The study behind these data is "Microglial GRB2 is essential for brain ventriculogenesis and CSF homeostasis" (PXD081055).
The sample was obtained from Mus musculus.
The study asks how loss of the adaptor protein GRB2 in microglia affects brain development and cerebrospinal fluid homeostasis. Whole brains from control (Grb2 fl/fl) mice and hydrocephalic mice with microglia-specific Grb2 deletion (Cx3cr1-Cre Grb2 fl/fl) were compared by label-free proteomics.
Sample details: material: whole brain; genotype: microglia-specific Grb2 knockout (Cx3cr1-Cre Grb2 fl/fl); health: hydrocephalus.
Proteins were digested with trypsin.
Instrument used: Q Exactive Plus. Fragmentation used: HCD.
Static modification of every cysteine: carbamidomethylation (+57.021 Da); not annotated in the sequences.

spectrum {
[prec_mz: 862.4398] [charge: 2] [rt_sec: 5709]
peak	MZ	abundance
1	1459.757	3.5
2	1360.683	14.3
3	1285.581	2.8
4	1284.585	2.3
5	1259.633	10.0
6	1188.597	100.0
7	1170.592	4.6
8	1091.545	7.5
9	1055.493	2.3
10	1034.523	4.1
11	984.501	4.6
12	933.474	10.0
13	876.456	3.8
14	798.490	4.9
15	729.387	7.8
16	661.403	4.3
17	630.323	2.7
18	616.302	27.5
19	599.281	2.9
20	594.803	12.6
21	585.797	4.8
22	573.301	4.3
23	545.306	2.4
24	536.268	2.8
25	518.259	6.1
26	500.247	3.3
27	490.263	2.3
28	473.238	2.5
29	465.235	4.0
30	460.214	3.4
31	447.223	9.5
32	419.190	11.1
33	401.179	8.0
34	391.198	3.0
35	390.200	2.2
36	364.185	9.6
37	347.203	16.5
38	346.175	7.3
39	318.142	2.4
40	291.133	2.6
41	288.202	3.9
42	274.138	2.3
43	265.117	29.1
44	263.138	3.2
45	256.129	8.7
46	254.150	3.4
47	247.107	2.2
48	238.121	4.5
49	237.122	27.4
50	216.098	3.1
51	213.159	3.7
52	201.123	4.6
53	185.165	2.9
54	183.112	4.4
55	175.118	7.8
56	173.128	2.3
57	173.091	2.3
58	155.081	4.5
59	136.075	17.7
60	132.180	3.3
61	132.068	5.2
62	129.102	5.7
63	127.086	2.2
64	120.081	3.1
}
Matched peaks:
| m/z | ion |
|---|---|
| 1188.597 | y12 |
| 265.117 | b2 |
| 616.302 | y6 |
| 237.122 | a2 |
| 136.075 | imm. Y |
| 347.203 | y3 |
| 1360.683 | y14 |
| 594.803 | y12 2+ |
| 1259.633 | y13 |
| 933.474 | y9 |
| 364.185 | b3 |
| 447.223 | b4-H2O |
| 256.129 | internal PGT |
| 175.118 | y1 |
| 729.387 | y7 |
| 1091.545 | y11 |
| 346.175 | b3-H2O |
| 518.259 | b5-H2O |
| 585.797 | y12-H2O 2+ |
| 201.123 | internal VT |
| 1170.592 | y12-H2O |
| 155.081 | internal PG |
| 183.112 | internal VT-H2O |
| 573.301 | internal PGTGFL |
| 1034.523 | y10 |
| 465.235 | b4 |
| 876.456 | y8 |
| 1459.757 | y15 |
| 263.138 | internal YV |
| 216.098 | internal GTG |
| 120.081 | imm. F |
| 599.281 | y6-NH3 |
| 536.268 | b5 |
| 630.323 | y13 2+ |
| 173.128 | internal VT-CO |
| 173.091 | internal TA |
| 127.086 | internal PG-CO |
| 247.107 | b2-H2O |
Peptide call: TYVTAPGTGFLPGDTAR - 99%
Elemental formula: C77H118N20O25
Explained intensity: 80%
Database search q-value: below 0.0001
Residues whose order the peaks leave open: T1-Y2, P12-D14, T15-A16